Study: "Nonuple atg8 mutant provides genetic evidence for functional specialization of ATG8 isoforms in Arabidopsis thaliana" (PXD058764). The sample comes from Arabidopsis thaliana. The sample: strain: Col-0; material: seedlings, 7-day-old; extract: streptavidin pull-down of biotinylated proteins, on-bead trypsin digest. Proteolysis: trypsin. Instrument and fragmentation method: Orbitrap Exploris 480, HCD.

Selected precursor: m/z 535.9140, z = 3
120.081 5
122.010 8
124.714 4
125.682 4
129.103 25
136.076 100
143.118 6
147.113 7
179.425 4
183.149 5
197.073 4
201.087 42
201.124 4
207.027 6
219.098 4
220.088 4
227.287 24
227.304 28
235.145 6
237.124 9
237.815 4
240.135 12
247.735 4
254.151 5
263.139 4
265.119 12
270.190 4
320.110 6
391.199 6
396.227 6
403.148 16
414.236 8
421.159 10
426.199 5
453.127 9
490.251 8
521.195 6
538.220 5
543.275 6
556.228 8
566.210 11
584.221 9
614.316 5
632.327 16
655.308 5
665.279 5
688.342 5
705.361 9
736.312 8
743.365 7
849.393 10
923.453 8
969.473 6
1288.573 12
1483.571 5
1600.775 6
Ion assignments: 219.098 is y2; 632.327 is y6; 923.453 is y8; 207.027 is b2; 320.110 is b3; 421.159 is b4; 584.221 is b5; 1288.573 is b11; 201.087 is y2-18; 614.316 is y6-18; 743.365 is y7-17; 403.148 is b4-18; 566.210 is b5-18; 665.279 is b6-18; 122.010 is a1; 556.228 is a5; 235.145 is internal-YV-28; 237.124 is internal-TY-28; 263.139 is internal-YV; 265.119 is internal-TY; 391.199 is internal-VYQ; 414.236 is internal-KEGV; 136.076 is imm(Y)
Leading candidate: C(mmts)GLTYVYQKEGVEA [99%]
PTMs: methylthio (MMTS) blocking on C1 | Chemical formula: C70H108N16O23S2 | Error: -0.8 ppm | Intensity explained: 56% | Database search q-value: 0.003 | Protein: Ubiquitin-ribosomal protein eS31x fusion protein (RPS27AC, P59233) | Organism: Arabidopsis thaliana